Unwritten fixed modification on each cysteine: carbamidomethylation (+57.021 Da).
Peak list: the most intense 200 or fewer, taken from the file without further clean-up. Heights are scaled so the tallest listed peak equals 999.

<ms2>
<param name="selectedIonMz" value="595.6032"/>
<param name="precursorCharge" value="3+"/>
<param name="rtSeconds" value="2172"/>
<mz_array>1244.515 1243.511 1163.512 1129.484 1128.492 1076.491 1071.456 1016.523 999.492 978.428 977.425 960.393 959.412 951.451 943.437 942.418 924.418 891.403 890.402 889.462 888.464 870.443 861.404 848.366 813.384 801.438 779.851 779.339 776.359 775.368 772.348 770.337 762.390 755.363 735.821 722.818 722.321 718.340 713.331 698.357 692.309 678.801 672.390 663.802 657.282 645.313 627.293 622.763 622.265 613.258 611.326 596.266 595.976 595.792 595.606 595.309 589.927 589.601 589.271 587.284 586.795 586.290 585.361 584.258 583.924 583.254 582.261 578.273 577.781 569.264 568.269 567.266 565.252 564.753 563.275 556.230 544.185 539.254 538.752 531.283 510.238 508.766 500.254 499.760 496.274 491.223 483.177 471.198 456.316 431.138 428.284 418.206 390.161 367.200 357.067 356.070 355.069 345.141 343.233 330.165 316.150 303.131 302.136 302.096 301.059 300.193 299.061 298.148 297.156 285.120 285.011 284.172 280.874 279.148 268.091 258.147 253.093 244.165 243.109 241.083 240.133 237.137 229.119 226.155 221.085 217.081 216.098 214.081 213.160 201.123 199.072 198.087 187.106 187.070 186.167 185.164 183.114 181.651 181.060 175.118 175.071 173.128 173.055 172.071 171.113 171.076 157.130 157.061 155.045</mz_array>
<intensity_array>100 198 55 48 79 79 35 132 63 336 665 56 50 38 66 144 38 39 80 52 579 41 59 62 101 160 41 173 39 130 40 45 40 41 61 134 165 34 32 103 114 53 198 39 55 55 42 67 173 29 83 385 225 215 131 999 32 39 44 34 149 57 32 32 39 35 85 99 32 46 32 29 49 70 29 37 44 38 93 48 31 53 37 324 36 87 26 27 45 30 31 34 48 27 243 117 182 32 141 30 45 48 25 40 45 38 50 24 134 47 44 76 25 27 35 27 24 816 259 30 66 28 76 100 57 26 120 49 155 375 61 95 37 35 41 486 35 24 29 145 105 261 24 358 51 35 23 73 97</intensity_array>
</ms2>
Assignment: GNAVSIDGEEDSGGNVHK [near certain]
Modified residues: none | Chemical formula: C71H113N23O31 | Error: -5.3 ppm | Matched intensity: 17% | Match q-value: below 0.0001 | Precursor neutral mass: 1783.788 Da
Assigned peaks: 155.045 is b2-NH3, 172.071 is b2, 243.109 is b3, 284.172 is y2, 556.230 is y11-NH3++, 564.753 is y11++, 565.252 is y11++ M+1, 589.927 is precursor-NH3+++, 595.606 is precursor+++, 611.326 is y6, 613.258 is y12-H2O++, 622.265 is y12++, 622.763 is y12++ M+1, 678.801 is y13++, 698.357 is y7, 722.321 is y14++, 722.818 is y14++ M+1, 813.384 is y8, 924.418 is y9-H2O, 942.418 is y9, 1128.492 is y11, 1243.511 is y12, 1244.515 is y12 M+1
Further peaks fit a co-eluting peptide: SSQSESEIVPK (2+), giving 175.071 is b2, 244.165 is y2, 303.131 is b3, 343.233 is y3, 390.161 is b4, 456.316 is y4, 585.361 is y5, 672.390 is y6, 801.438 is y7, 848.366 is b8, 888.464 is y8, 1016.523 is y9

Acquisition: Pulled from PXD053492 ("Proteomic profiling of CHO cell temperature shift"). Sampled organism(s): Cricetulus griseus. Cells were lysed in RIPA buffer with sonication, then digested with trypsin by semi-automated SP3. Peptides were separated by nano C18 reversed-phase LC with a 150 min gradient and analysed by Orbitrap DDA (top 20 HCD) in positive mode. Experimental condition: strain: CHO-K1 (monoclonal antibody producing); material: cells; medium: SFM-II; treatment: temperature shift to 31 °C. The peptides come from proteins digested with trypsin. Spectra from Orbitrap Eclipse, fragmentation method HCD.